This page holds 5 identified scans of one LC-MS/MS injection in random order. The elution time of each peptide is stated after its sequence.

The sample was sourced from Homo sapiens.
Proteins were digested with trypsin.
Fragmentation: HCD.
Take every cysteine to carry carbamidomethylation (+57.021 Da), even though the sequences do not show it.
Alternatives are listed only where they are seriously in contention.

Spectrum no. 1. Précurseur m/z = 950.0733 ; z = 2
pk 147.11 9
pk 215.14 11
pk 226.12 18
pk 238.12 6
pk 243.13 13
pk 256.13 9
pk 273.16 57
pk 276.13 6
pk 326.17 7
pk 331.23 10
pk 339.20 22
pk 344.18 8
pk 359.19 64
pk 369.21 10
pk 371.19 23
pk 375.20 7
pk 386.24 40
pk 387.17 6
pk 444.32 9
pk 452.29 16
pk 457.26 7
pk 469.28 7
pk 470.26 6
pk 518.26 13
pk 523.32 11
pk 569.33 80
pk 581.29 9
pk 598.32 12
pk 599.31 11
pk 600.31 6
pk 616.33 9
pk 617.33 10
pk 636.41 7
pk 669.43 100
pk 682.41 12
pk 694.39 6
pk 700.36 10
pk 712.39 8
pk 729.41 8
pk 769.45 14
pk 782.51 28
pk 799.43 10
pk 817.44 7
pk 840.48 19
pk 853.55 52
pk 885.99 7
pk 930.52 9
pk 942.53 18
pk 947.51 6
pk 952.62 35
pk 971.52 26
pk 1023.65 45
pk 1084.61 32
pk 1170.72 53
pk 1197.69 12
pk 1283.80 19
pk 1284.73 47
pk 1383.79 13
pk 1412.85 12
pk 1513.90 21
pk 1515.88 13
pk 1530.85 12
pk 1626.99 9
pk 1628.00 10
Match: [+43.0058]-TKITELFAVALPQLLAK, high, 95%
Annotation:
147.11  y1
215.14  internal IT
226.12  internal PQ
243.13  internal EL
256.13  b2-NH3
273.16  b2
326.17  internal ITE-H2O
331.23  y3
339.20  internal LPQ
344.18  internal ITE
369.21  b3-NH3
386.24  b3
444.32  y4
457.26  internal ITEL
469.28  b4-H2O
470.26  b4-NH3
523.32  internal PQLLA
598.32  b5-H2O
616.33  b5
669.43  y6
712.39  b6-NH3
729.41  b6
782.51  y7
853.55  y8
947.51  b8
952.62  y9
1023.65  y10
1170.72  y11
1283.80  y12
1412.85  y13
1513.90  y14
1626.99  y15
1628.00  y15 isotope
RT (min): 225.2

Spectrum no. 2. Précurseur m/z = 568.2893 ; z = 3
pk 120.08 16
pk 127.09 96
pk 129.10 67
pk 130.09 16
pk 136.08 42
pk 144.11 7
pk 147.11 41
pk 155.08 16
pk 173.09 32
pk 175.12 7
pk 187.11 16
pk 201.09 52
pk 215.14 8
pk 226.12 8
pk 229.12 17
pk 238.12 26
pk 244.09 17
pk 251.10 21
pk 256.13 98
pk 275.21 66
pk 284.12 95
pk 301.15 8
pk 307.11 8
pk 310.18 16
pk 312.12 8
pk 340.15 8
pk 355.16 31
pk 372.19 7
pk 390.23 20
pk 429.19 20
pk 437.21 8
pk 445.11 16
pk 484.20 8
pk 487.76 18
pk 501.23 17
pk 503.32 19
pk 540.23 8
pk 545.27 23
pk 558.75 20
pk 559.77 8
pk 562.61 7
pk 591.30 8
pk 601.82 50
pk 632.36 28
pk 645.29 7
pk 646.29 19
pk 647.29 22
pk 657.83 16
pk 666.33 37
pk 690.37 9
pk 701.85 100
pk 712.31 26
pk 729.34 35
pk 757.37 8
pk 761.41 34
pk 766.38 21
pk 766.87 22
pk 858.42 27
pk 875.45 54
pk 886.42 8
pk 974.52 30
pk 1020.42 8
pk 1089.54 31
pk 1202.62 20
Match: [+43.0058]-KEAELDVNEELDKK, very high, 99%
Annotation:
129.10  y1-H2O
130.09  y1-NH3
144.11  a1
147.11  y1
173.09  internal EA-CO
187.11  y3-NH3^2+
201.09  internal EA
229.12  internal LD
244.09  internal NE
275.21  y2
284.12  b2-NH3
301.15  b2
355.16  b3-NH3
372.19  b3
390.23  y3
429.19  internal AELD
484.20  b4-NH3
487.76  y8^2+
501.23  b4
503.32  y4
545.27  y9^2+
562.61  p-NH3^3+
601.82  y10^2+
632.36  y5
657.83  y11-NH3^2+
666.33  y11^2+
701.85  y12^2+
712.31  b6-NH3
729.34  b6
757.37  y13-H2O^2+
761.41  y6
766.38  y13^2+
766.87  y13^2+ isotope
858.42  y7-NH3
875.45  y7
974.52  y8
1089.54  y9
1202.62  y10
RT (min): 37.8

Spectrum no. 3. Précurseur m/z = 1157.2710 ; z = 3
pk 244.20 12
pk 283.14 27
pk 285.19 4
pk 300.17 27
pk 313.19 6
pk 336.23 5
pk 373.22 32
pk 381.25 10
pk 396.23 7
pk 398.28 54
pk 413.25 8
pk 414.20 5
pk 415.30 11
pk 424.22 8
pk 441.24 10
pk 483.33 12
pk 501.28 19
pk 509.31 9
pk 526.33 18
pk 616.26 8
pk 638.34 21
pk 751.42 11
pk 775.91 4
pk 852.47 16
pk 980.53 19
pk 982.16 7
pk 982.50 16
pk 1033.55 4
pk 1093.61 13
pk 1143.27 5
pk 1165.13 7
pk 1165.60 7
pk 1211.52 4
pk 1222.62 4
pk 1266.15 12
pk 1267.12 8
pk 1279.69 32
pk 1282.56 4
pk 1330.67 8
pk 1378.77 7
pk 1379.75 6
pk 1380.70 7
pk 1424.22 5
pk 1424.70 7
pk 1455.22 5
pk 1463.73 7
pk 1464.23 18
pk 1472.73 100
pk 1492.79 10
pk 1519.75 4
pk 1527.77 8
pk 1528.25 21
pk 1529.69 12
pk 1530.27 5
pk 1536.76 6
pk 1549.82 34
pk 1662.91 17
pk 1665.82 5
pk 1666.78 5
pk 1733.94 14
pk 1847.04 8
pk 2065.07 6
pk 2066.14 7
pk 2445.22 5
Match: [+43.0058]-ILKQPSTQSDTYSMLALGNVWLQTLHQPTR, very high, 99%
Annotation:
373.22  y3
381.25  b3-NH3
398.28  b3
414.20  internal QPST
441.24  internal KQPS
501.28  y4
509.31  b4-NH3
526.33  b4
616.26  internal PSTQSD
638.34  y5
751.42  y6
852.47  y7
980.53  y8
1093.61  y9
1222.62  y21^2+
1266.15  y22^2+
1279.69  y10
1378.77  y11
1380.70  y24^2+
1424.22  y25^2+
1463.73  y26-H2O^2+
1464.23  y26-NH3^2+
1472.73  y26^2+
1492.79  y12
1527.77  y27-H2O^2+
1528.25  y27-NH3^2+
1536.76  y27^2+
1549.82  y13
1662.91  y14
1733.94  y15
1847.04  y16
2065.07  y18
RT (min): 214.5

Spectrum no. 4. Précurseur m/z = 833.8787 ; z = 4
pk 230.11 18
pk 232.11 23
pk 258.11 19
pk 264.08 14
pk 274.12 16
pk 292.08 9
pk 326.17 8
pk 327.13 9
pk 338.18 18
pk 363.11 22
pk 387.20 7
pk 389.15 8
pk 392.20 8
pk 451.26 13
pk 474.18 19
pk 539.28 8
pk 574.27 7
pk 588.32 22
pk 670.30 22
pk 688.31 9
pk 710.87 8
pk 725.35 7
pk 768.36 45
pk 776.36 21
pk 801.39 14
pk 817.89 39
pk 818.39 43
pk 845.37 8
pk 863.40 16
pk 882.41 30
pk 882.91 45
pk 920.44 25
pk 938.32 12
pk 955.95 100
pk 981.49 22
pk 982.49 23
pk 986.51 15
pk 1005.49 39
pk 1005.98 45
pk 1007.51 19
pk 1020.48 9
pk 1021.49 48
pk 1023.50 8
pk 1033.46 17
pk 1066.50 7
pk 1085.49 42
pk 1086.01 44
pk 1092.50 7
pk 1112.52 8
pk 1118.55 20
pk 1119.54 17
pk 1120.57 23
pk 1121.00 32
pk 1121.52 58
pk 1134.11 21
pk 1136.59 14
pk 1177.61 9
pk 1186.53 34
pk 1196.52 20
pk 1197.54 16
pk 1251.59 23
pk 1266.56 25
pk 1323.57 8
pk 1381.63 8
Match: DTQETLLCMACVFEVSNSEHGAQHHIYR, very high, 99%
Annotation:
230.11  internal TQ
258.11  internal QE
264.08  internal CM-CO
274.12  internal LC
292.08  internal CM
327.13  b3-H2O
338.18  y2
363.11  internal CMA
387.20  internal LLC
451.26  y3
474.18  b4
588.32  y4
670.30  b6-H2O
688.31  b6
768.36  y13^2+
801.39  b7
817.89  y14^2+
818.39  y14^2+ isotope
882.41  y15^2+
882.91  y15^2+ isotope
955.95  y16^2+
981.49  y8
982.49  y8 isotope
1005.49  y17^2+
1085.49  y18^2+
1112.52  y19-NH3^2+
1118.55  y9
1121.00  y19^2+
1186.53  y20^2+
1196.52  b21-NH3^2+
1266.56  y21^2+
RT (min): 146.4

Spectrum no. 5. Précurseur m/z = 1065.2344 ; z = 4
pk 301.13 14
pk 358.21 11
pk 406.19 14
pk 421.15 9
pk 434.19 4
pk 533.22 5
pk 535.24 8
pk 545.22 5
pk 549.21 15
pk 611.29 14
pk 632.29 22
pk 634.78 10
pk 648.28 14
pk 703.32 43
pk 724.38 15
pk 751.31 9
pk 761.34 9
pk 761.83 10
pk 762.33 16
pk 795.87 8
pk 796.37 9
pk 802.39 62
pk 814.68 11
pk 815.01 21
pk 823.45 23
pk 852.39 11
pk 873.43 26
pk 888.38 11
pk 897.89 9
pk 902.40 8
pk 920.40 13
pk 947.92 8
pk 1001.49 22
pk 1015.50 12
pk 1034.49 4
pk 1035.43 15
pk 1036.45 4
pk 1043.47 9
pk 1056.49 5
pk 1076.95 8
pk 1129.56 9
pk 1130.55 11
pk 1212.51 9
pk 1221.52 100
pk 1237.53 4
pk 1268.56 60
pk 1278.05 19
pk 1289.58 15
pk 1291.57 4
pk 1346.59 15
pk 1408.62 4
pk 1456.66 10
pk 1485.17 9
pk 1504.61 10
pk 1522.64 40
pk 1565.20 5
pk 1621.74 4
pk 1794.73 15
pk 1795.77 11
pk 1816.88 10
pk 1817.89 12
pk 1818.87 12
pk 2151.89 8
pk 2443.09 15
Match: HYTMVAVAQQCGPFLLPCYQVGSQPSTAMFHSEEN[+0.9840]GSK, very high, 99%
Annotation:
301.13  b2
358.21  internal PFL
406.19  y4
421.15  internal PCY
533.22  b4
535.24  y5
549.21  internal PCYQ
632.29  b5
648.28  internal PCYQV
703.32  b6
751.31  y7
761.83  y14^2+
762.33  y14^2+ isotope
795.87  b14^2+
796.37  b14^2+ isotope
802.39  b7
814.68  y22^3+
815.01  y22^3+ isotope
852.39  b15^2+
873.43  b8
888.38  y8
897.89  y17^2+
1001.49  b9
1035.43  y9
1129.56  b10
1212.51  y22-H2O^2+
1221.52  y22^2+
1237.53  y11
1278.05  y23^2+
1289.58  b11
1346.59  b12
1456.66  y26^2+
1485.17  y27^2+
1504.61  y14-H2O
1522.64  y14
1565.20  y28^2+
1794.73  y17
1816.88  b16
1817.89  b16 isotope
RT (min): 160.4